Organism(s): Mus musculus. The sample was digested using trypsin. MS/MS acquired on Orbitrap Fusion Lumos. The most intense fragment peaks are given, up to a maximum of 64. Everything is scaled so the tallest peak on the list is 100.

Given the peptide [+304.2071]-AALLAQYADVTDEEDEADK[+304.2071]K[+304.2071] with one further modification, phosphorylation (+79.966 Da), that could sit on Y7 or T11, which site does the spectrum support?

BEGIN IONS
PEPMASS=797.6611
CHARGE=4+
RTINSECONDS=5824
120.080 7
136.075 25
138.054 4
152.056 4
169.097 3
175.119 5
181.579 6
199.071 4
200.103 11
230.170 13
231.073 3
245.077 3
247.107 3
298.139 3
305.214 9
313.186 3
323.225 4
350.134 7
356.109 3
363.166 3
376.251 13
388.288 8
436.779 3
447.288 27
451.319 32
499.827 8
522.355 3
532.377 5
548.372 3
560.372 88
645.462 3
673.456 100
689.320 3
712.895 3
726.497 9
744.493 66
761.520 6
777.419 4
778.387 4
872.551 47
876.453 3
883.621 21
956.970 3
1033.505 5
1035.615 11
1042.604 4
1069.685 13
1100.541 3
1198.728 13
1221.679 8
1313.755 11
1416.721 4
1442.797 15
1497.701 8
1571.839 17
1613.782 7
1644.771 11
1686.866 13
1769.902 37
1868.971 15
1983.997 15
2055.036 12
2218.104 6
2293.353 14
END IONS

With the modification on T11 there is a fit to b7 at 1035.615 and b9 at 1221.679; with it on Y7 there is not. Assigned site T11: [+304.2071]-AALLAQYADVT[+79.9663]DEEDEADK[+304.2071]K[+304.2071].

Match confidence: 99%
Fragment annotation: 451.319 [y1], 883.621 [y2], 499.827 [y3(2+)], 1069.685 [y4], 1198.728 [y5], 1313.755 [y6], 1442.797 [y7], 1571.839 [y8], 1686.866 [y9], 376.251 [b1], 447.288 [b2], 560.372 [b3], 673.456 [b4], 744.493 [b5], 872.551 [b6], 1035.615 [b7], 1221.679 [b9], 712.895 [y7-H2O(2+)], 777.419 [y8-H2O(2+)], 1769.902 [y10-H3PO4], 1868.971 [y11-H3PO4], 1983.997 [y12-H3PO4], 2055.036 [y13-H3PO4], 2218.104 [y14-H3PO4], 532.377 [a3], 645.462 [a4], 200.103 [int. AQ], 245.077 [int. DE], 313.186 [int. LAQ], 350.134 [int. YAD], 363.166 [int. AQY], 136.075 [Y immonium], 305.214 [whole tag]